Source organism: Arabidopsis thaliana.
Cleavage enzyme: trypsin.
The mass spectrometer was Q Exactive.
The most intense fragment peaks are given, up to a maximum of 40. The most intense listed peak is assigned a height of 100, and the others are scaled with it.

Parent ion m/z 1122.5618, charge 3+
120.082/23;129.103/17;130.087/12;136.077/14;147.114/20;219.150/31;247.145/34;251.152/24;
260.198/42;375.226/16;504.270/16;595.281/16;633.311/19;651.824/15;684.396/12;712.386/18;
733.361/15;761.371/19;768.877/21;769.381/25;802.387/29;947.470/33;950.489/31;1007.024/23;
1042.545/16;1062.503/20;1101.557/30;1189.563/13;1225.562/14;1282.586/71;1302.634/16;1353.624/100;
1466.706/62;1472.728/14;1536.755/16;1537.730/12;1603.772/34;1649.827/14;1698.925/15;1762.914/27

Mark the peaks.
y(1) +K 147.114, y(2) +L 260.198, y(3) +D 375.226, y(4) +E 504.270, y(5) +E 633.311, y(6) +Q 761.371, y(8) +SV 947.470, y(9) +D 1062.503, y(10) +Y 1225.562, y(11) +G 1282.586, y(12) +A 1353.624, y(13) +L 1466.706, y(14) +H 1603.772, y(14)++ 802.387, b(2) +FV 247.145, b(7) 712.386, b(11) 1189.563, b(11)++ 595.281, b(12) +L 1302.634, b(12)++ 651.824, b(13)++ +Y 733.361, b(14) +A 1536.755, b(14)++ 768.877, b(15) +L 1649.827, b(16) +L 1762.914, b(17)++ +H 950.489, b(18)++ +L 1007.024, b(19)++ +A 1042.545, y(1)-H2O 129.103, y(1)-NH3 130.087, a(2) 219.150, internal-LH 251.152, immonium F 120.082, immonium Y 136.077, b(14)++ isotope 769.381

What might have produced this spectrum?
FVLSAGHGC[+57.0215]M[+15.9949]LLYALLHLAGYDSVQEEDLK
Posterior probability: 0.99
Alternative assignments: none found

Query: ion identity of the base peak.
At m/z 1353.624 the ion is y(12), which denotes the last 12 residues (AGYDSVQEEDLK), charge 1+.

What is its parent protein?
Transketolase-1, chloroplastic (TKL-1, Q8RWV0), residues 137 to 166.

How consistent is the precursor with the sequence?
With a calculated m/z of 1122.5563, the error comes to +4.9 ppm.

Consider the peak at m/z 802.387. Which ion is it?
m/z 802.387 is assigned as y(14)++, that is, the last 14 residues (HLAGYDSVQEEDLK), charge 2+.